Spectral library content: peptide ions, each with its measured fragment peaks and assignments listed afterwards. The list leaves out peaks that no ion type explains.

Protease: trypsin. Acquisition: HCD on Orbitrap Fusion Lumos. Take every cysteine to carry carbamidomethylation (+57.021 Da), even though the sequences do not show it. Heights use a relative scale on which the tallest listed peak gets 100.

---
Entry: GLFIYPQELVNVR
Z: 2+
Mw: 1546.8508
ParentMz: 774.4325
MZ: [101.071,120.081,136.076,143.118,171.113,175.119,226.119,233.166,261.160,318.182,355.163,403.272,431.267,477.774,559.306,600.385,729.427,857.484,954.539,1117.603,1230.687]
rel_int: [6,69,49,16,9,12,10,19,10,53,7,7,12,17,6,6,5,5,100,34,7]
ann: ["imm Q","imm F","imm Y","a2","b2","y1","internal PQ","internal LF-CO","internal LF","b3","internal PQE","a4","b4","y8^2","y9^2","y5","y6","y7","y8","y9","y10"]
Probability: 0.99

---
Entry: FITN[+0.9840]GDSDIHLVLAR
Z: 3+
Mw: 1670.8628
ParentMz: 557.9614
MZ: [120.081,175.120,185.166,213.161,233.166,246.157,261.161,344.202,354.731,359.242,411.273,458.310,459.229,512.303,571.395,598.328,655.841,697.360,706.365,708.454,821.538,936.565,1023.596]
rel_int: [57,8,9,10,100,6,21,25,6,13,6,13,12,8,17,19,33,13,64,21,7,4,4]
ann: ["imm F","y1","internal LV-CO","internal LV","a2","y2","b2","b3-H2O","y6^2","y3","y7^2","y4","b4-H2O","y9^2","y5","y11^2","y12^2","y13-H2O^2","y13^2","y6","y7","y8","y9"]
Probability: 0.99

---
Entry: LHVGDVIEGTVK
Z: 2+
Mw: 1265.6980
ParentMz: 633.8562
MZ: [110.072,129.103,130.087,147.113,173.129,183.114,201.124,209.140,223.156,237.136,246.182,251.151,350.220,401.205,404.252,533.295,568.311,577.317,624.851,646.380,745.448,860.474,917.497,1016.565,1021.542]
rel_int: [15,26,6,14,4,5,5,6,15,9,4,100,35,6,12,6,4,52,4,5,5,4,45,58,7]
ann: ["imm H","y1-H2O","y1-NH3","y1","internal TV-CO","internal TV-H2O","internal TV","internal HV-CO","a2","internal HV","y2","b2","b3","internal IEGT","y4","y5","y11-H2O^2","y11^2","precursor-H2O^2","y6","y7","y8","y9","y10","b10"]
Probability: 0.99